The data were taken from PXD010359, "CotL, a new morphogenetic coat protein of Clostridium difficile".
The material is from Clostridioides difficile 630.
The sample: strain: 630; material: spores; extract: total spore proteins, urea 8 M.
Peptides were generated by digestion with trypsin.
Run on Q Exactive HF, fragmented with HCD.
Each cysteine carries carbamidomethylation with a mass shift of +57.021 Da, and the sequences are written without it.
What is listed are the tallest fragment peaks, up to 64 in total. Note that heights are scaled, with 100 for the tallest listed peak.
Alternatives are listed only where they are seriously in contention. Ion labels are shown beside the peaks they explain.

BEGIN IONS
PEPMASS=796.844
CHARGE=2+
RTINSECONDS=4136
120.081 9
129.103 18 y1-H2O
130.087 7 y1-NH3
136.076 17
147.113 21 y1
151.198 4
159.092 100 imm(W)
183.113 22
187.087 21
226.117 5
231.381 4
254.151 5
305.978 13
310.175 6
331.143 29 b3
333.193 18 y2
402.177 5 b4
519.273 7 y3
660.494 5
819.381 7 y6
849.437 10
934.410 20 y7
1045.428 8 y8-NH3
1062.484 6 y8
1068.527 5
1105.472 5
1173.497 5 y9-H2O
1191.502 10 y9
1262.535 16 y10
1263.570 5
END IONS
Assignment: SGWAEQDANDWWK
Probability correct: 0.99
Mods: none
Theoretical neutral mass: 1591.6692 Da
Explained intensity: 67%
Backbone bonds with an ion: 8 of 12
Taxon: Clostridioides difficile
Neutral mass: 1591.673 Da
Residues whose order the peaks leave open: S1-W3, A8-D10